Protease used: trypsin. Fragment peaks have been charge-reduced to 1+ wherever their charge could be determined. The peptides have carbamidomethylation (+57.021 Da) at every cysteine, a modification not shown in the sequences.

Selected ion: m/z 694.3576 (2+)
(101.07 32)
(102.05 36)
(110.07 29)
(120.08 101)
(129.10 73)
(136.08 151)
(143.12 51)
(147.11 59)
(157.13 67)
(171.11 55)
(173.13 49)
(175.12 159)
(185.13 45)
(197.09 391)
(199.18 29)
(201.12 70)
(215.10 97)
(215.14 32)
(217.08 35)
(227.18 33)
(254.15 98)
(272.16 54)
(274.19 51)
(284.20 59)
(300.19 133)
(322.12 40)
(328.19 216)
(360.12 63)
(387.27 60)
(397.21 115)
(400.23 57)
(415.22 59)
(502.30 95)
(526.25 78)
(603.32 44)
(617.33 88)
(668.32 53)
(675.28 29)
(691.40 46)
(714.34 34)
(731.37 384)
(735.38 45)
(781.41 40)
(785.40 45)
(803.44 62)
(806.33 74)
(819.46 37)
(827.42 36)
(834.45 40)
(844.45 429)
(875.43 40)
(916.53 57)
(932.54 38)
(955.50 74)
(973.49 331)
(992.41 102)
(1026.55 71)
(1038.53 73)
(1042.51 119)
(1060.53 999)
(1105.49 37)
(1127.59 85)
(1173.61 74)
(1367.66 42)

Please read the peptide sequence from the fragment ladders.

In neutral form, the 2+ precursor at m/z 694.3576 has a mass of 1386.701 Da.

y series read C-terminus first; origin at water plus a proton (19.018):
y1 175.12: +156.10 = R
y2 274.19: +99.07 = V
y3 387.27: +113.08 = L/I
y4 502.30: +115.03 = D
y5 617.33: +115.03 = D
y6 731.37: +114.04 = N
y7 844.45: +113.08 = L/I
y8 973.49: +129.04 = E
y9 1060.53: +87.04 = S
y10 1173.61: +113.08 = L/I
End of the y ladder to MH+: 214.10 = a gap that may be D + V (this step gives no order)

The b ions, taken from the N-terminus, build up from a proton (1.007):
b2 215.10: +214.09 = a gap that may be D + V (this step gives no order)
b3 328.19: +113.09 = L/I
b4 415.22: +87.03 = S

Sequence with mass gaps: (214.09 Da)LSELNDDLVR. L stands for leucine or isoleucine, which have the same mass.

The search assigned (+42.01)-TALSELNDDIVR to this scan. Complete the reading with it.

(+42.01)-TA accounts for the 214.09 gap (calc. 214.095).
Calculated mass 1386.699 Da; observed 1386.701 Da.

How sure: very strong, 99%
Peak assignments: {"102.05": "imm. E", "157.13": "int AL-CO", "173.13": "int LS-CO", "175.12": "y(1)", "185.13": "int AL", "197.09": "b(2)-H2O", "201.12": "int LS", "215.10": "b(2)", "217.08": "int SE", "254.15": "int ALS-H2O", "272.16": "int ALS", "274.19": "y(2)", "300.19": "a(3)", "328.19": "b(3)", "387.27": "y(3)", "397.21": "b(4)-H2O", "415.22": "b(4)", "502.30": "y(4)", "526.25": "b(5)-H2O", "617.33": "y(5)", "714.34": "y(6)-NH3", "731.37": "y(6)", "827.42": "y(7)-NH3", "844.45": "y(7)", "973.49": "y(8)", "1060.53": "y(9)", "1173.61": "y(10)"}